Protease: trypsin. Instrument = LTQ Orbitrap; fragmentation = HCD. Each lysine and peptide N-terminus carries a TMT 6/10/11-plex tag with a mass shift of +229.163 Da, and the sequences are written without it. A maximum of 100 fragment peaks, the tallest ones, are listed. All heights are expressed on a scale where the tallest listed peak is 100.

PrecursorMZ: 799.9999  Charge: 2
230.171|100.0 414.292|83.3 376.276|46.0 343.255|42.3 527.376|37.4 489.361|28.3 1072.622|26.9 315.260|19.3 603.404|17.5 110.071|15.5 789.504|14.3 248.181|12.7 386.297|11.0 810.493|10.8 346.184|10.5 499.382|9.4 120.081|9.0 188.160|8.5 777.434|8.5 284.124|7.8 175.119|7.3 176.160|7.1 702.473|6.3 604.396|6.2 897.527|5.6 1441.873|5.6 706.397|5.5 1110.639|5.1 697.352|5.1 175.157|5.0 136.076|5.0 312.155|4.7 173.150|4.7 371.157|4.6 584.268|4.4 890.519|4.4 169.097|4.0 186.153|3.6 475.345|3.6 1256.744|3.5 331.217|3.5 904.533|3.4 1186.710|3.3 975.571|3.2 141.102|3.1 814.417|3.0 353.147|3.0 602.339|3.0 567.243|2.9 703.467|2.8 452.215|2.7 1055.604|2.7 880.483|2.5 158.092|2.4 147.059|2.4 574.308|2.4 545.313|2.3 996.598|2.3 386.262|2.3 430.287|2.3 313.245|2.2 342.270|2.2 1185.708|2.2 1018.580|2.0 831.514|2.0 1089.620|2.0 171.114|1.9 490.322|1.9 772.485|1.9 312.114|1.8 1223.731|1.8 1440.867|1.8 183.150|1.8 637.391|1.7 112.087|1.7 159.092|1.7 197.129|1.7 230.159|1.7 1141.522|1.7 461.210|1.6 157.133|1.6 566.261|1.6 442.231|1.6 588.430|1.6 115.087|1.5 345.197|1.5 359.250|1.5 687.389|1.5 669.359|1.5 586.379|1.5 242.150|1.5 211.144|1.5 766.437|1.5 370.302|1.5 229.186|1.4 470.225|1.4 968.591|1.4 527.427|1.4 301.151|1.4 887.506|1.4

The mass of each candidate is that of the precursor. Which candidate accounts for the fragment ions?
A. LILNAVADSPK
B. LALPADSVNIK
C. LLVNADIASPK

LALPADSVNIK, listed as B. Matched b and y ions per candidate: 4 for A, 18 for B and 5 for C.

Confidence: 0.99
Fragment matches:
376.28,y1 +K
489.36,y2 +I
603.40,y3 +N
702.47,y4 +V
789.50,y5 +S
904.53,y6 +D
975.57,y7 +A
1072.62,y8 +P
1185.71,y9 +L
1256.74,y10 +A
343.26,b1 +L
414.29,b2 +A
527.38,b3 +L
810.49,b6 +PAD
897.53,b7 +S
996.60,b8 +V
1110.64,b9 +N
1223.73,b10 +I
359.25,y1-NH3
586.38,y3-NH3
772.49,y5-NH3
887.51,y6-NH3
1055.60,y8-NH3
315.26,a1
386.30,a2
499.38,a3
141.10,internal PA-CO
169.10,internal PA
183.15,internal LP-CO
211.14,internal LP
284.12,internal PAD
301.15,internal SVN
371.16,internal PADS
470.23,internal PADSV
584.27,internal PADSVN
230.17,cleaved tag